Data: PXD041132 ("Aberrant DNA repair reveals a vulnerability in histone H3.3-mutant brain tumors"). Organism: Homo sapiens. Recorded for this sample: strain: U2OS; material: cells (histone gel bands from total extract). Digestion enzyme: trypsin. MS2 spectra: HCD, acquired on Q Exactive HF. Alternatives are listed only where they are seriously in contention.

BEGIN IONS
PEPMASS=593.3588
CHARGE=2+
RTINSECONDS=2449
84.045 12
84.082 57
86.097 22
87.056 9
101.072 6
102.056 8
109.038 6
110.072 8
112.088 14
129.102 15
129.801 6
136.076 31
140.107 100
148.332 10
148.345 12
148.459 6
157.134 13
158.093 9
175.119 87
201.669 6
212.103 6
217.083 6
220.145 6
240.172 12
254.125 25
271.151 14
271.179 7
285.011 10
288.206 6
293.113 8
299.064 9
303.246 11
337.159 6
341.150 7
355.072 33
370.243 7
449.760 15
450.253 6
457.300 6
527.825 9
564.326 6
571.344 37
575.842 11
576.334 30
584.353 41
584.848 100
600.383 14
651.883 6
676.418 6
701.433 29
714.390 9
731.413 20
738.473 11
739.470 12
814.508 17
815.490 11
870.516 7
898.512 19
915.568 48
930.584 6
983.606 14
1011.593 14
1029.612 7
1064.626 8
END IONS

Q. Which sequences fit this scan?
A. NRTLTQK[+56.0262]LR
Match confidence: 0.90

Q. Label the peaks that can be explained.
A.
ion	m/z
immonium Q-NH3	84.045
immonium L/I	86.097
a1	87.056
immonium Q	101.072
immonium R-NH3	112.088
y1-NH3	158.093
y1	175.119
b2-NH3	254.125
b2	271.151
y2-NH3	271.179
y2	288.206
b7++	449.760
y8-NH3++	527.825
precursor-H2O++	584.353
precursor-NH3++	584.848
y4	600.383
y5	701.433
b6	714.390
y6	814.508
a7	870.516
b7	898.512
y7	915.568
a8	983.606
b8	1011.593

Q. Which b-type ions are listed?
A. b2, b6, b7 and b8.

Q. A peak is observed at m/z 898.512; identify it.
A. mz=898.512; ion=b7; description=the first 7 residues (NRTLTQK), charge 1+

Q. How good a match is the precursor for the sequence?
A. Against the calculated m/z of 593.3568, the error is +3.4 ppm.